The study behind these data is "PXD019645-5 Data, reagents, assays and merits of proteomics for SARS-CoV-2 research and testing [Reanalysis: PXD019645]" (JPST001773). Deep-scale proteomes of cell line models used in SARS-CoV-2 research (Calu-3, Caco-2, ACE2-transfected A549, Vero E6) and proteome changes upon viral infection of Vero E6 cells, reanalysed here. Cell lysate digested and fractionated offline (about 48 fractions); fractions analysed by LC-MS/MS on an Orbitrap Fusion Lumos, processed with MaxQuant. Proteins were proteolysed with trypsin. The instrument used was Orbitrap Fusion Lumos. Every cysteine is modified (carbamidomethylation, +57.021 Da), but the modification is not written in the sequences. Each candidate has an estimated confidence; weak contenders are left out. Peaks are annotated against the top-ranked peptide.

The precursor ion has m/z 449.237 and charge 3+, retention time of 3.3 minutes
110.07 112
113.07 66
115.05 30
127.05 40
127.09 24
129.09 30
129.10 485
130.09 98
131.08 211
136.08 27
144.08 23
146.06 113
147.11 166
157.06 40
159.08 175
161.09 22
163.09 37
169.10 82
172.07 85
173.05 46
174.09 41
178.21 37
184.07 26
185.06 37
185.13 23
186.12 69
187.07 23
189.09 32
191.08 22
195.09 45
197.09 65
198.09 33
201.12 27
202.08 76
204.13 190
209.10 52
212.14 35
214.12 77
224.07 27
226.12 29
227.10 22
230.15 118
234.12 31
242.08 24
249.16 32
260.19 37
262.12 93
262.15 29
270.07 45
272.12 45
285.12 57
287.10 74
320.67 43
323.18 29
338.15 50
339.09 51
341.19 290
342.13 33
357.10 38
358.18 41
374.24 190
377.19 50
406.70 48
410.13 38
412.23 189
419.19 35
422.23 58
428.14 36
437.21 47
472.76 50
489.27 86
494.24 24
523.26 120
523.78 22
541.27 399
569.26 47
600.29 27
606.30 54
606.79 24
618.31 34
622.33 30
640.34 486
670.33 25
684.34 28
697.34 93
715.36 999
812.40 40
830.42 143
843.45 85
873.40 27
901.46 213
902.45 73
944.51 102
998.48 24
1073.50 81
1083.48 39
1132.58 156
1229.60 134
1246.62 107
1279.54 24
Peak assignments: 147.11 y1; 260.19 y2; 374.24 y4; 489.27 y5; 618.31 y6; 715.36 y7; 358.18 y7²⁺; 843.45 y8; 422.23 y8²⁺; 944.51 y9; 472.76 y9²⁺; 1132.58 y11; 1246.62 y12; 214.12 b2; 600.29 b12²⁺; 129.10 y1-H2O; 130.09 y1-NH3; 697.34 y7-H2O; 1229.60 y12-NH3; 197.09 b2-NH3; 186.12 a2; 569.26 int. PEDGGL
ID: VNSTTKPEDGGLK - near certain
Mods: none; Molecular formula: C56H96N16O22; Explained intensity: 38%; Bonds covered: 10 of 12; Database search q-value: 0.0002; Observed mass: 1344.689 Da; Order not shown by the fragments: S3-T4